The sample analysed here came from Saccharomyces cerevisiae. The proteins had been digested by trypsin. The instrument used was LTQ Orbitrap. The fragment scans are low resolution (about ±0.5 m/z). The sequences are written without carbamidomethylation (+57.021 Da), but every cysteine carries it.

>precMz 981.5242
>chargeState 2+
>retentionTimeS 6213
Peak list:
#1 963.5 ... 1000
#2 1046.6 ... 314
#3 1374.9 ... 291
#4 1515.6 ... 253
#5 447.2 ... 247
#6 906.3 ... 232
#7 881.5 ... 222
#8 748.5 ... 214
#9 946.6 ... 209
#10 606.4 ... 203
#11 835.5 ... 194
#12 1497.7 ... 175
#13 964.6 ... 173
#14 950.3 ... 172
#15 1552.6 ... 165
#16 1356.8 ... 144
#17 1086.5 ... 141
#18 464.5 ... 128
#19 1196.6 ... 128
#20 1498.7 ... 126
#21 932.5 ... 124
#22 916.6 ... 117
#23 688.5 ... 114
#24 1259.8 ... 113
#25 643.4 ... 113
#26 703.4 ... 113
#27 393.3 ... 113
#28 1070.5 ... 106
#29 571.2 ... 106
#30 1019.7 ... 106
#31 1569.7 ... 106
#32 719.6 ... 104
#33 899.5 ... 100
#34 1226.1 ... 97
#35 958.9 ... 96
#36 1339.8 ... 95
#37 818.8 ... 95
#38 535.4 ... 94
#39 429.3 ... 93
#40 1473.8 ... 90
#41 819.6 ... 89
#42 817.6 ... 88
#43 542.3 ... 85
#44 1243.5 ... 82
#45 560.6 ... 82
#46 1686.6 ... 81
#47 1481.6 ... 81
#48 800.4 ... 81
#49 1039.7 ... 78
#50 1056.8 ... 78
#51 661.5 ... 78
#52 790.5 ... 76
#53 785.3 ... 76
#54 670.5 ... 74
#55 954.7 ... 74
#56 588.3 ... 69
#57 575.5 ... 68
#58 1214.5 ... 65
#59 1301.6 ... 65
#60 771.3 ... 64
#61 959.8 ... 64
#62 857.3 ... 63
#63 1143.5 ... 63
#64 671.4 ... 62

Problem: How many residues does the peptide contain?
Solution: Residue count: 18.

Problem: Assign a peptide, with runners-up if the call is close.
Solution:
#1 NILESCLLLSASTLGNTR, probability 0.99

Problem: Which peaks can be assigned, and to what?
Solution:
* 447.2 = y(4)
* 661.5 = y(6)
* 748.5 = y(7)
* 906.3 = y(9)
* 1019.7 = y(10)
* 703.4 = y(13)++
* 1056.8 = b(9)
* 1143.5 = b(10)
* 1214.5 = b(11)
* 1301.6 = b(12)
* 1515.6 = b(14)
* 542.3 = y(5)-H2O
* 643.4 = y(6)-H2O
* 1039.7 = b(9)-NH3
* 1196.6 = b(11)-H2O
* 1497.7 = b(14)-H2O